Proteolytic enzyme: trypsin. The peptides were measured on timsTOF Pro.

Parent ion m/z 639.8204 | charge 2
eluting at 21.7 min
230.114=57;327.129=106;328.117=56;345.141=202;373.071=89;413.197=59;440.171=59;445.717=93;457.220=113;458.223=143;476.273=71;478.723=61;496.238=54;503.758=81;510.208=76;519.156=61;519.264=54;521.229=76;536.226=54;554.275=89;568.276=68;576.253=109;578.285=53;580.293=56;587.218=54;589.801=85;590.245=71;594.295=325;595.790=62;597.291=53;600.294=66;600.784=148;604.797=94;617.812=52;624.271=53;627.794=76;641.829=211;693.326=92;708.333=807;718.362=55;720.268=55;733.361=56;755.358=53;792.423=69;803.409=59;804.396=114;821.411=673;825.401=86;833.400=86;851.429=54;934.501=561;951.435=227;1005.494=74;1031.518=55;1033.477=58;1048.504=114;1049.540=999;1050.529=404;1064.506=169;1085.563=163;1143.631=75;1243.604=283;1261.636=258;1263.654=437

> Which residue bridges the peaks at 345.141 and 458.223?
Gap: 113.082 | Match: leucine or isoleucine (L/I) | Residue mass: 113.084

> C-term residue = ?
Lysine (K).

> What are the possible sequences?
TQDLLNSC(cam)TVK
Est. probability: 99%

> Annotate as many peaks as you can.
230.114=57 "b2";327.129=106 "b3-H2O";328.117=56 "b3-NH3";345.141=202 "b3";373.071=89 "n/a";413.197=59 "n/a";440.171=59 "n/a";445.717=93 "n/a";457.220=113 "n/a";458.223=143 "b4";476.273=71 "n/a";478.723=61 "n/a";496.238=54 "n/a";503.758=81 "n/a";510.208=76 "n/a";519.156=61 "n/a";519.264=54 "n/a";521.229=76 "n/a";536.226=54 "n/a";554.275=89 "b5-NH3";568.276=68 "n/a";576.253=109 "n/a";578.285=53 "n/a";580.293=56 "y10-H2O²⁺";587.218=54 "n/a";589.801=85 "n/a";590.245=71 "n/a";594.295=325 "y5";595.790=62 "n/a";597.291=53 "n/a";600.294=66 "n/a";600.784=148 "n/a";604.797=94 "n/a";617.812=52 "n/a";624.271=53 "n/a";627.794=76 "n/a";641.829=211 "n/a";693.326=92 "n/a";708.333=807 "y6";718.362=55 "n/a";720.268=55 "n/a";733.361=56 "n/a";755.358=53 "b7-NH3";792.423=69 "n/a";803.409=59 "y7-H2O";804.396=114 "y7-NH3";821.411=673 "y7";825.401=86 "n/a";833.400=86 "n/a";851.429=54 "n/a";934.501=561 "y8";951.435=227 "n/a";1005.494=74 "n/a";1031.518=55 "y9-H2O";1033.477=58 "b9";1048.504=114 "n/a";1049.540=999 "y9";1050.529=404 "n/a";1064.506=169 "n/a";1085.563=163 "n/a";1143.631=75 "n/a";1243.604=283 "n/a";1261.636=258 "n/a";1263.654=437 "n/a"